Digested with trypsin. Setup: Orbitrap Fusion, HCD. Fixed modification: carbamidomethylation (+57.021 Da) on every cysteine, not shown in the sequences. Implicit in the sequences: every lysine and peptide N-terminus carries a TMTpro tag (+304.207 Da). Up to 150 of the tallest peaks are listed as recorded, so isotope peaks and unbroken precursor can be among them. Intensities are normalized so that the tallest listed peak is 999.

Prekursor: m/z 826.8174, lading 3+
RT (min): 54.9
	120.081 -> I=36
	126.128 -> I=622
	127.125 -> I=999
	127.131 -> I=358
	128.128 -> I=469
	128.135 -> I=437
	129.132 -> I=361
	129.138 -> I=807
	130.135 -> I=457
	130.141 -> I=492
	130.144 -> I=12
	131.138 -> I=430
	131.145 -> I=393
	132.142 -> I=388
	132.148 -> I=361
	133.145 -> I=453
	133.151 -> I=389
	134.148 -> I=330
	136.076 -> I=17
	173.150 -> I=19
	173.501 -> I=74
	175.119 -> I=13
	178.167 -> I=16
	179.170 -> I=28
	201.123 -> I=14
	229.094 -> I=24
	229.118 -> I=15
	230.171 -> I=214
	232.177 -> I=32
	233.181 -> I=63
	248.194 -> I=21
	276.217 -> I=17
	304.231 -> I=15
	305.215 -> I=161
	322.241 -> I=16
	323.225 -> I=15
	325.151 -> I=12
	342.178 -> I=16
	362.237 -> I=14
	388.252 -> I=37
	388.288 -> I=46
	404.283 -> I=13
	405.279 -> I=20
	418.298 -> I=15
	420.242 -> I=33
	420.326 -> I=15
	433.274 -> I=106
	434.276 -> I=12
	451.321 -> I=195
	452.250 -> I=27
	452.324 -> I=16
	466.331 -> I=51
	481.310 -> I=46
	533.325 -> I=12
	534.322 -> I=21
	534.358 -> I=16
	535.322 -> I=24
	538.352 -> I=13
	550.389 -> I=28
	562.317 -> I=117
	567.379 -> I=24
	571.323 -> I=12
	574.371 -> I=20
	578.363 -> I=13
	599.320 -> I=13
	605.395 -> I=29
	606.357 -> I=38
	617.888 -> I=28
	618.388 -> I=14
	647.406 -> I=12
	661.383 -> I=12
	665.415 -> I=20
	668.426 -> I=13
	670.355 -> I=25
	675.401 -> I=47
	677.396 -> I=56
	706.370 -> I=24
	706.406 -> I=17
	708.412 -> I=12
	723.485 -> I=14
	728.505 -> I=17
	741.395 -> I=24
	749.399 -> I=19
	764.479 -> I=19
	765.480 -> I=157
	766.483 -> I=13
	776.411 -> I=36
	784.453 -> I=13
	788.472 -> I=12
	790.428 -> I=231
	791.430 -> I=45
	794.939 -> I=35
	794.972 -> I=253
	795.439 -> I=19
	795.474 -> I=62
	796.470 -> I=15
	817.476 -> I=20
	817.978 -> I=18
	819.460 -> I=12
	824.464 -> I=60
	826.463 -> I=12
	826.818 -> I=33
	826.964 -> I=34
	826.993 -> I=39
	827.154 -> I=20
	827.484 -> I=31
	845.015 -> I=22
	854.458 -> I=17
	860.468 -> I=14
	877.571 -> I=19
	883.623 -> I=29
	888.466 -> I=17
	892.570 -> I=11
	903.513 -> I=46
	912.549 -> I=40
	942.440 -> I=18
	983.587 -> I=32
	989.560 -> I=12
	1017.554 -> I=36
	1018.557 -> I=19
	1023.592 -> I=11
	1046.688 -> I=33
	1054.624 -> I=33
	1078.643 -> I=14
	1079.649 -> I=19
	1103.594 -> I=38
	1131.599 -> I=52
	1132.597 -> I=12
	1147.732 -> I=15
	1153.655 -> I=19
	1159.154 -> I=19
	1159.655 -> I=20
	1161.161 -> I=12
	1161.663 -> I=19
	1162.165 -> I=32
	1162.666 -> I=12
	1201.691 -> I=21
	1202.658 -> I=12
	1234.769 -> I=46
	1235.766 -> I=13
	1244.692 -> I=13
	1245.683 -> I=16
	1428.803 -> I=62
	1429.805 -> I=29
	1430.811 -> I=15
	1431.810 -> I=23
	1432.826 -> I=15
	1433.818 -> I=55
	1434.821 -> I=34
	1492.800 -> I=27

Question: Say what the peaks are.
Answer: 451.321 (y1 +K), 883.623 (y2 +K), 1046.688 (y3 +Y), 1147.732 (y4 +T), 574.371 (y4^2), 1234.769 (y5 +S), 617.888 (y5^2), 788.472 (y8^2 +NNI), 845.015 (y9^2 +I), 1023.592 (y12^2 +ELD), 433.274 (b1 +Q), 562.317 (b2 +E), 675.401 (b3 +L), 790.428 (b4 +D), 903.513 (b5 +I), 1017.554 (b6 +N), 1131.599 (b7 +N), 1244.692 (b8 +I), 405.279 (a1), 534.322 (a2), 647.406 (a3), 989.560 (a6), 826.818 (precursor^3), 342.178 (internal INN), 784.453 (internal STYK), 136.076 (imm Y), 305.215 (whole tag), 126.128 (reporter), 127.125 (reporter), 127.131 (reporter), 128.128 (reporter), 128.135 (reporter), 129.132 (reporter), 129.138 (reporter), 130.135 (reporter), 130.141 (reporter), 130.144 (reporter), 131.138 (reporter), 131.145 (reporter), 132.142 (reporter), 132.148 (reporter), 133.145 (reporter), 133.151 (reporter), 134.148 (reporter), 434.276 (b1+i), 452.324 (y1+i), 618.388 (y5^2+i), 791.430 (b4+i), 827.154 (precursor^3+i), 827.484 (precursor^3+2i), 1018.557 (b6+i), 1132.597 (b7+i), 1235.766 (y5+i)

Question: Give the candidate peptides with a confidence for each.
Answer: QELDINNISTYKK, almost certain, 99%

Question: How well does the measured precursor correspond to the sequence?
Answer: Calc. m/z 826.8177, error -0.3 ppm.